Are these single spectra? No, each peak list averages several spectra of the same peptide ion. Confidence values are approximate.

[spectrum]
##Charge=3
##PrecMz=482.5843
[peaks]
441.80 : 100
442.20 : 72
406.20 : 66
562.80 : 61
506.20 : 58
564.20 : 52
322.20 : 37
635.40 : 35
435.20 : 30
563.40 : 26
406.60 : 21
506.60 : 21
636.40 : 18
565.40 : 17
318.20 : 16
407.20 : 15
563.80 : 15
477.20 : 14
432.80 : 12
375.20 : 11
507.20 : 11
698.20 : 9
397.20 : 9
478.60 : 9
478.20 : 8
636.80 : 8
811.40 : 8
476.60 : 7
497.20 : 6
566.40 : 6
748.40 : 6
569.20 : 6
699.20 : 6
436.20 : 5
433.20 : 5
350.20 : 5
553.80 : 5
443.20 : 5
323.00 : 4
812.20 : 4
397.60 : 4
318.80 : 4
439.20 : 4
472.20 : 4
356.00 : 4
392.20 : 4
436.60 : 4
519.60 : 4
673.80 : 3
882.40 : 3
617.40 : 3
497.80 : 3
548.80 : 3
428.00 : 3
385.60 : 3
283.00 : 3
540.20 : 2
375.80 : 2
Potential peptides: {"GRPEEELAELFR": 0.99}
Mods: none
Ion assignments: 322.20 is y2 +FR | 435.20 is y3 +L | 564.20 is y4 +E | 635.40 is y5 +A | 318.20 is y5^2 | 748.40 is y6 +L | 375.20 is y6^2 | 439.20 is y7^2 +E | 569.20 is b5 | 698.20 is b6 +E | 811.40 is b7 +L | 406.20 is b7^2 | 882.40 is b8 +A | 441.80 is b8^2 | 506.20 is b9^2 +E | 562.80 is b10^2 +L | 636.80 is b11^2 +F | 397.20 is b7-H2O^2 | 432.80 is b8-H2O^2 | 436.20 is y3 13C

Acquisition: Species of origin: Danio rerio. Tandem mass spectra were obtained by CID. Fragment m/z values are accurate only to about 0.5.